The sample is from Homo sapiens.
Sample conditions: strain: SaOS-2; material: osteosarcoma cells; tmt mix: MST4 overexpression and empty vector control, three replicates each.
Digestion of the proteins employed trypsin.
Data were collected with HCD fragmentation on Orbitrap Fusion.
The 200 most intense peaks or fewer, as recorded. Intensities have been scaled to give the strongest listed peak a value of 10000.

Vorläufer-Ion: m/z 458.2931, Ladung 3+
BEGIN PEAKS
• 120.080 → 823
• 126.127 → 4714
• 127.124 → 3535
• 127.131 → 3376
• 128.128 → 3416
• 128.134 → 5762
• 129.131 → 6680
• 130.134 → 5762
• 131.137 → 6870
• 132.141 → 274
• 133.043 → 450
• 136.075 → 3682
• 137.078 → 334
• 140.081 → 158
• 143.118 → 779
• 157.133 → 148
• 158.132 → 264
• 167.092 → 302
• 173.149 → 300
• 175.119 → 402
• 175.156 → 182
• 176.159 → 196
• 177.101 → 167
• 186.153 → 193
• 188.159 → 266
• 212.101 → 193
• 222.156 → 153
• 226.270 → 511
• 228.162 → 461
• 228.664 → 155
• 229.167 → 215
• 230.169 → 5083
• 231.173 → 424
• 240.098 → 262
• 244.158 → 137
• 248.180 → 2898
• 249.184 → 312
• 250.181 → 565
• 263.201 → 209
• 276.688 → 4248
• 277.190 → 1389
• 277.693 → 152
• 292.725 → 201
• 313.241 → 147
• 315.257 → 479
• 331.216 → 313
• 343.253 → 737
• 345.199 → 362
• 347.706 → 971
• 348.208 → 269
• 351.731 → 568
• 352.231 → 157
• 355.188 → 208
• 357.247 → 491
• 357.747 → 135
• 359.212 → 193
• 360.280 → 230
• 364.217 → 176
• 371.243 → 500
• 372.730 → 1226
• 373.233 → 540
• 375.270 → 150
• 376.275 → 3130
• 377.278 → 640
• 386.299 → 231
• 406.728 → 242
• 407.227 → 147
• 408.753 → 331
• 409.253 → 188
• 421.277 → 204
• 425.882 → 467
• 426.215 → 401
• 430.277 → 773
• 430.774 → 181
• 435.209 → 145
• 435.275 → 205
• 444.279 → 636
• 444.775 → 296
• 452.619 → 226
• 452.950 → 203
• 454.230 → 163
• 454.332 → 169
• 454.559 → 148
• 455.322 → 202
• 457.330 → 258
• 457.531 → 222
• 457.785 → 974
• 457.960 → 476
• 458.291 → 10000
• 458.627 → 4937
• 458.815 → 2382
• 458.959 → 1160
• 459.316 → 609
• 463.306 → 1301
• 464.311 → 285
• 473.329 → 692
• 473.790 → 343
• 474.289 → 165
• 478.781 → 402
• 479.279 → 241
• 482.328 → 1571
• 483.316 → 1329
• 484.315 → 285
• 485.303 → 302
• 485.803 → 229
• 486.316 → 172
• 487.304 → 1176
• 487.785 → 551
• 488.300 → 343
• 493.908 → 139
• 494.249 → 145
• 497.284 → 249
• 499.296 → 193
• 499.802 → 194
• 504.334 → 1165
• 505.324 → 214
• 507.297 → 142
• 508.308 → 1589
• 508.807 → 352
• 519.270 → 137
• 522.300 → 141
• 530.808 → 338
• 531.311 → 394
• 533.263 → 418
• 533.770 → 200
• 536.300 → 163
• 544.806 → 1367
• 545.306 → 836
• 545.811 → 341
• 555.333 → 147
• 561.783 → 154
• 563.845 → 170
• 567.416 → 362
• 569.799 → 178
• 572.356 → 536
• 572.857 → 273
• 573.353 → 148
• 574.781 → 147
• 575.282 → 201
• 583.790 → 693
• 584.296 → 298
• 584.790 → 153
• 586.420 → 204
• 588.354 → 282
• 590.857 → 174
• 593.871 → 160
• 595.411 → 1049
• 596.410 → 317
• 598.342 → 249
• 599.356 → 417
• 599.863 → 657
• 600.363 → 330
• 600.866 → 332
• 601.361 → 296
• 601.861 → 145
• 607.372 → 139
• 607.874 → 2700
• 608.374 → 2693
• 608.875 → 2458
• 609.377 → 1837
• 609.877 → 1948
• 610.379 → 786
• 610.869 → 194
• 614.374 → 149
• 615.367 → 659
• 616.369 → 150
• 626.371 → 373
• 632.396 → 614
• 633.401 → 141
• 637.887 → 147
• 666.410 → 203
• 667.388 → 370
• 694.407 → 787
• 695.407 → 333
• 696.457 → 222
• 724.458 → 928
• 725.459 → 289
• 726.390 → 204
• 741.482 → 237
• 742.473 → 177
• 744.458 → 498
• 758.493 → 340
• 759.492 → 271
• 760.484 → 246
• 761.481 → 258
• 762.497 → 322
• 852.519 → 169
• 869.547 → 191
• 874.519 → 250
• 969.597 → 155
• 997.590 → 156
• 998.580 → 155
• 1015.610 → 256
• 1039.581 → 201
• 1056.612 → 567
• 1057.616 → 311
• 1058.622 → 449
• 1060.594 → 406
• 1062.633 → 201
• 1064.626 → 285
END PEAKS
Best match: (tmt)-LRLEQQK(tmt) 99%
Explained intensity: 51% | Organism: Homo sapiens | Observed mass: 1371.857 Da
Fragment assignments: 376.275: y1; 504.334: y2; 632.396: y3; 874.519: y5; 343.253: b1; 250.181: b2(2+); 741.482: b4; 371.243: b4(2+); 869.547: b5; 435.275: b5(2+); 997.590: b6; 499.296: b6(2+); 487.304: y2-NH3; 244.158: y2-NH3(2+); 615.367: y3-NH3; 507.297: y6-NH3(2+); 482.328: b2-NH3; 595.411: b3-NH3; 724.458: b4-NH3; 852.519: b5-NH3; 315.257: a1; 969.597: a6; 452.619: prec-NH3(3+); 458.291: prec(3+); 230.169: intact tag; 126.127: reporter ion; 127.124: reporter ion; 127.131: reporter ion; 128.128: reporter ion; 128.134: reporter ion; 129.131: reporter ion; 130.134: reporter ion; 131.137: reporter ion; 132.141: reporter ion 13C; 231.173: intact tag 13C; 377.278: y1 13C; 452.950: prec-NH3(3+) 13C; 458.627: prec(3+) 13C; 458.959: prec(3+) 13C2; 499.802: b6(2+) 13C; 596.410: b3-NH3 13C; 616.369: y3-NH3 13C; 633.401: y3 13C; 725.459: b4-NH3 13C